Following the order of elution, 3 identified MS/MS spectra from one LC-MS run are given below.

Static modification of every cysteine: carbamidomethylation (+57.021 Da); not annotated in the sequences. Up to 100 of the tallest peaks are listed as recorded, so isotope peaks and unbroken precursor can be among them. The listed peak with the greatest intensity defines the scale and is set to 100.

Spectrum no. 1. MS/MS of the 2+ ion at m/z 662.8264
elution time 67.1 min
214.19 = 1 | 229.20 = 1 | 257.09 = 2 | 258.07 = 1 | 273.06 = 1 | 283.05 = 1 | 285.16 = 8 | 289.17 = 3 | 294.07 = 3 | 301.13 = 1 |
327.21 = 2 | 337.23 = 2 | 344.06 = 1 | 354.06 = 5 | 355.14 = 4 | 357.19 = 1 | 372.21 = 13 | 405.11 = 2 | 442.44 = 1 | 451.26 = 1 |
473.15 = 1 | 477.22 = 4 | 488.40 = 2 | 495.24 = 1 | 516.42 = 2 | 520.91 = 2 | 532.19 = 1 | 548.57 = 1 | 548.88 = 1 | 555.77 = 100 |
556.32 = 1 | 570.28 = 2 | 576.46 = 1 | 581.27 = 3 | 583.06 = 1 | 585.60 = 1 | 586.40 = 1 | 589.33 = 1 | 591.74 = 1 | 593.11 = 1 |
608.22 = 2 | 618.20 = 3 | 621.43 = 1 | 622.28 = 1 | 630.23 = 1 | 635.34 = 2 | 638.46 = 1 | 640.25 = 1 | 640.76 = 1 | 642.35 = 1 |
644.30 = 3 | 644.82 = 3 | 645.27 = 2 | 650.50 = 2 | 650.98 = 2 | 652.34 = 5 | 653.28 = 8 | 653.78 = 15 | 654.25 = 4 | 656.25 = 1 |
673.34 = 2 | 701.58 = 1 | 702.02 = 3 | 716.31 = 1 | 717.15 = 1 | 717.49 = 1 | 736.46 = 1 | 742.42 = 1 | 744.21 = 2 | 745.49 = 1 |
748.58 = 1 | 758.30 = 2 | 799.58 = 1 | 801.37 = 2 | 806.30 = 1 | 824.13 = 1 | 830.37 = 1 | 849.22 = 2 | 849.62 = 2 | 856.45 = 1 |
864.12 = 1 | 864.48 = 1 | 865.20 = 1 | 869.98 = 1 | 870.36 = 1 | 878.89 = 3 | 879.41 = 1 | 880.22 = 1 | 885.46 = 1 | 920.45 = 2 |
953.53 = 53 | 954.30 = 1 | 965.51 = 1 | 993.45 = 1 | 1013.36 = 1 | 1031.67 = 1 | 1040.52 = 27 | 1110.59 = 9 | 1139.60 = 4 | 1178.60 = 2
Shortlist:
#1 ANVSPGFAGTEFK (almost certain)
Modified residues: none
Ion assignments: 953.53 is y9 | 1040.52 is y10 | 653.78 is p-H2O(2+) | 372.21 is b4 | 285.16 is b3 | 652.34 is y6 | 354.06 is b4-H2O | 477.22 is y9(2+) | 1139.60 is y11 | 581.27 is y5 | 294.07 is y2 | 570.28 is y11(2+) | 635.34 is y6-NH3

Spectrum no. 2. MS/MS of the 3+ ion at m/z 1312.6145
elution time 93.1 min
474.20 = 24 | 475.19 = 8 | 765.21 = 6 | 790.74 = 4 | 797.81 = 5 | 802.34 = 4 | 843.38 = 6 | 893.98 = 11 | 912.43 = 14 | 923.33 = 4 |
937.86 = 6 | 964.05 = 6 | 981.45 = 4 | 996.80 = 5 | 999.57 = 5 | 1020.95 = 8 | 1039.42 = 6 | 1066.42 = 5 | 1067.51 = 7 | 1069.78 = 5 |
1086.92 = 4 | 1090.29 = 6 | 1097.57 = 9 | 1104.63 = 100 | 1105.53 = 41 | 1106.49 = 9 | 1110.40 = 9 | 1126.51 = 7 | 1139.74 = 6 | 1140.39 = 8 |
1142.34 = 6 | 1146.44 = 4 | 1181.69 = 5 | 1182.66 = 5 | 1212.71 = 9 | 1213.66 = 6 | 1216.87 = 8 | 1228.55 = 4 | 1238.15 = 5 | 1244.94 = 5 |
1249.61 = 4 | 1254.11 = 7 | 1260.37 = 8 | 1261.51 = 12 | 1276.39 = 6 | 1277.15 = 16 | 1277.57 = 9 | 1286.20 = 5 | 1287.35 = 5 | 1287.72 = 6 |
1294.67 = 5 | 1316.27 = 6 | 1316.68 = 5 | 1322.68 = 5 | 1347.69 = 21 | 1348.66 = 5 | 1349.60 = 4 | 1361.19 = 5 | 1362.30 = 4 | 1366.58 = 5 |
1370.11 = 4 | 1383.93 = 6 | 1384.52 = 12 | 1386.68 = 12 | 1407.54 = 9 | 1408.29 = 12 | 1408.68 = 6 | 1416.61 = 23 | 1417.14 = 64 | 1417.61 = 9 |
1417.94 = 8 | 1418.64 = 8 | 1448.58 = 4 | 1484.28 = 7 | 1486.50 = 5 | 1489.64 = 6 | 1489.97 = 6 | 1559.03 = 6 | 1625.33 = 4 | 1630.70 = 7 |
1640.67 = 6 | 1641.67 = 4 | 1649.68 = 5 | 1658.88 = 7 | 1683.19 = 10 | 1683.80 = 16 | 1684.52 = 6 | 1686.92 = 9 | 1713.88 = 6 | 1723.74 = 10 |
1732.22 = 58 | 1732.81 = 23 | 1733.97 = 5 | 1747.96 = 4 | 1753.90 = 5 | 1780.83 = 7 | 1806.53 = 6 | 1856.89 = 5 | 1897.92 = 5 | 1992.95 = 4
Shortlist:
#1 GNNVDAPDQQASSVFQFGEASTPVAASRPPPPGGQPPSSS (highly likely)
Modified residues: none
Ion assignments: 1104.63 is y12 | 1417.14 is b28(2+) | 1732.22 is b35(2+) | 1105.53 is y12 iso1 | 474.20 is y5 | 1347.69 is y14 | 1277.15 is y26(2+) | 1683.80 is y34(2+) | 893.98 is y19(2+) | 1110.40 is b11 | 1407.54 is b28-H2O(2+) | 475.19 is y5 iso1 | 1640.67 is b16-H2O | 1139.74 is y24(2+) | 1489.64 is y16 | 1039.42 is b10 | 1348.66 is y14 iso1 | 1366.58 is b14-NH3 | 1370.11 is y28(2+)

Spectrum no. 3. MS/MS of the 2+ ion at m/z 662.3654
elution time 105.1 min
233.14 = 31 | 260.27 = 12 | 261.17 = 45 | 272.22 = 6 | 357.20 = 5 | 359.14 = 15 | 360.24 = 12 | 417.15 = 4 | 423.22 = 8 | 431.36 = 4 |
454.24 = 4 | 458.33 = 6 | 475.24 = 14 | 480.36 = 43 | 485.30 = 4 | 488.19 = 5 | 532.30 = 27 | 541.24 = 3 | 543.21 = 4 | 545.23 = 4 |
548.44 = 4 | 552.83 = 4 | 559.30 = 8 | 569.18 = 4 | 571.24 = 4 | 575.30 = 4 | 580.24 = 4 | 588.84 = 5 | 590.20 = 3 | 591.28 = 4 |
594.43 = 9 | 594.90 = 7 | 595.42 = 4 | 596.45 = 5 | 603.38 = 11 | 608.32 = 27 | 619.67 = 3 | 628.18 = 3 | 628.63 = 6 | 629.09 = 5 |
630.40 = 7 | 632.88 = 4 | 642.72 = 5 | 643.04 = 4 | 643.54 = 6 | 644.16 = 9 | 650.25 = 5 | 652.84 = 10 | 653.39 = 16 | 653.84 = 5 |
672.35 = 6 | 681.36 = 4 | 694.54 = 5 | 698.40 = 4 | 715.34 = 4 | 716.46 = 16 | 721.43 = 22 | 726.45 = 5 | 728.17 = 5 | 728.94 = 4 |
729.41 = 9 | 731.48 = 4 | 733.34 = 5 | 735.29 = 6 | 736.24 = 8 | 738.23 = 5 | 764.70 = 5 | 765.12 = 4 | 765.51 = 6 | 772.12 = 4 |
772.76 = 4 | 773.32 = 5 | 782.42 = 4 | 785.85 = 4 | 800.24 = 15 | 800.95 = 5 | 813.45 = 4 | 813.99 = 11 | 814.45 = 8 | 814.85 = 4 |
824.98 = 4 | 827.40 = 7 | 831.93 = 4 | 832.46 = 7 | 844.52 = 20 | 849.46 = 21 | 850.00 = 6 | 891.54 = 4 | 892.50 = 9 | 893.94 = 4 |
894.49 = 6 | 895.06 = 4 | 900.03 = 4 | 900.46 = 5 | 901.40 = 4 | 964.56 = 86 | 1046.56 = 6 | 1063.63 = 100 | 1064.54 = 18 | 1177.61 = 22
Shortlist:
#1 FLVDQLQGYLK (almost certain)
Modified residues: none
Ion assignments: 1063.63 is y9 | 964.56 is y8 | 261.17 is b2 | 480.36 is y4 | 233.14 is a2 | 608.32 is y5 | 532.30 is y9(2+) | 721.43 is y6 | 1177.61 is b10 | 849.46 is y7 | 844.52 is b7 | 653.39 is p-H2O(2+) | 716.46 is b6 | 475.24 is b4 | 360.24 is b3 | 260.27 is y2 | 603.38 is b5 | 423.22 is y3 | 832.46 is y7-NH3 | 827.40 is b7-NH3 | 591.28 is y5-NH3 | 698.40 is b6-H2O

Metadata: The sample analysed here came from Prymnesium parvum. Recorded for this sample: strain: 12B1; material: lyophilized cell pellet; extract: tryptic peptides (urea/SDS lysate). Digestion was done with trypsin. Fragmentation was carried out by CID, with Orbitrap Fusion as the instrument. Low-resolution MS/MS; allow 0.5 m/z on fragment masses.